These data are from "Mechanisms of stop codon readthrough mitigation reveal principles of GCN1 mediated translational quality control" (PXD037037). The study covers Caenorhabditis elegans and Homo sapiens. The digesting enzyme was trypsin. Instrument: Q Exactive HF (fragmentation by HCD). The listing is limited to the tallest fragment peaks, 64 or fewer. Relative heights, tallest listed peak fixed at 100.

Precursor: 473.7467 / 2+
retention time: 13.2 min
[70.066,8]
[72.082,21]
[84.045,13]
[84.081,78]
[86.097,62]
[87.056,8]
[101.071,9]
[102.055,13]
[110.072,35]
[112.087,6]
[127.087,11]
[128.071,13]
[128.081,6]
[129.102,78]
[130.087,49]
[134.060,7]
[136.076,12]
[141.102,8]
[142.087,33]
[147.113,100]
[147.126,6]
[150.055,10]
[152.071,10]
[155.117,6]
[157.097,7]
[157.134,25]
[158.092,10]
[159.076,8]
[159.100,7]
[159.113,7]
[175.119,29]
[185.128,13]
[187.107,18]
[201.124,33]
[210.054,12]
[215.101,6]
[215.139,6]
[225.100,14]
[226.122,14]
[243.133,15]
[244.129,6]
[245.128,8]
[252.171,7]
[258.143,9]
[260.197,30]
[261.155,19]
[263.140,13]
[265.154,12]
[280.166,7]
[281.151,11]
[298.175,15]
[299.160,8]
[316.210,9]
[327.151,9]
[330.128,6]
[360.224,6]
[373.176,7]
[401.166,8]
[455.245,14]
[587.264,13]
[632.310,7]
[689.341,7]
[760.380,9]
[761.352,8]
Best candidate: K[Carboxymethyl]ADVDVNK (confidence 75%)
Marked peaks: 147.113 [y1], 261.155 [y2], 360.224 [y3], 689.341 [y6], 760.380 [y7], 258.143 [b2], 373.176 [b3], 587.264 [b5], 129.102 [y1-H2O], 130.087 [y1-NH3], 244.129 [y2-NH3], 159.113 [a1], 330.128 [internal DVD], 401.166 [internal ADVD], 72.082 [imm(V)], 84.081 [imm(K-NH3)], 87.056 [imm(N)]